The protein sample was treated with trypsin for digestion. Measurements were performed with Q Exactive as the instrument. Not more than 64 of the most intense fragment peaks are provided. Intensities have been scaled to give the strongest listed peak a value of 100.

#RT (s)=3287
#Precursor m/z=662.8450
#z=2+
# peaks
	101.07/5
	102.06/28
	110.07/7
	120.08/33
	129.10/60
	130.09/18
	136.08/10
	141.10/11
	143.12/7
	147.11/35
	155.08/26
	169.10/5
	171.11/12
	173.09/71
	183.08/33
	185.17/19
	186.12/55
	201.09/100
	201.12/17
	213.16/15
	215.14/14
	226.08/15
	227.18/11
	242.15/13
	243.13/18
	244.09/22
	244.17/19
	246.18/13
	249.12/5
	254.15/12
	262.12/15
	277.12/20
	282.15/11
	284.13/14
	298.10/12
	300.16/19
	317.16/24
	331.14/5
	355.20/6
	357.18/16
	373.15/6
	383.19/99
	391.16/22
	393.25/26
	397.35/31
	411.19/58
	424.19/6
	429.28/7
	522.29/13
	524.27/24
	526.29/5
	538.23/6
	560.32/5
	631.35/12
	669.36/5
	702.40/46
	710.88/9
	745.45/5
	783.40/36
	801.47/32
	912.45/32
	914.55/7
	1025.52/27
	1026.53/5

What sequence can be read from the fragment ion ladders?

Precursor record: m/z 662.8450 | charge 2+ | neutral mass 1323.675 Da.

y-ion ladder, read starting at the C-terminus, from H2O plus a proton (19.018):
y1 147.11: +128.09 = K
y2 246.18: +99.07 = V
y3 393.25: +147.07 = F
y4 522.29: +129.04 = E
y5 669.36: +147.07 = F
y6 783.40: +114.04 = N
y7 912.45: +129.05 = E
y8 1025.52: +113.07 = L/I
Step from the last y ion to MH+: 299.16 = a gap that could be L/I + W

The b series goes from the N-terminus, and its starting value is a proton (1.007):
b2 201.09: +200.08 = a gap that could be A + E
b3 300.16: +99.07 = V

Sequence with mass gaps: {200.08}VLENFEFVK. Any L could be I.

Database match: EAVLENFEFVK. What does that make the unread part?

Gap 200.08 -> EA (200.080)
Its calculated mass is 1323.671 Da, and the precursor gives 1323.675.

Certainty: 0.99
Fragment ions:
| m/z | ion |
|---|---|
| 147.11 | y1+ |
| 246.18 | y2+ |
| 393.25 | y3+ |
| 522.29 | y4+ |
| 669.36 | y5+ |
| 783.40 | y6+ |
| 912.45 | y7+ |
| 1025.52 | y8+ |
| 201.09 | b2+ |
| 300.16 | b3+ |
| 129.10 | y1-H2O+ |
| 130.09 | y1-NH3+ |
| 383.19 | y6-H2O++ |
| 183.08 | b2-H2O+ |
| 282.15 | b3-H2O+ |
| 524.27 | b5-H2O+ |
| 102.06 | a1+ |
| 173.09 | a2+ |
| 143.12 | internal AV-CO |
| 171.11 | internal AV |
| 185.17 | internal VL-CO |
| 213.16 | internal VL |
| 215.14 | internal LE-CO |
| 226.08 | internal EN-H2O |
| 243.13 | internal LE |
| 244.09 | internal EN |
| 249.12 | internal FE-CO |
| 262.12 | internal NF |
| 277.12 | internal FE |
| 357.18 | internal LEN |
| 373.15 | internal ENF-H2O |
| 391.16 | internal ENF |
| 424.19 | internal FEF |
| 538.23 | internal NFEF |
| 120.08 | imm. F |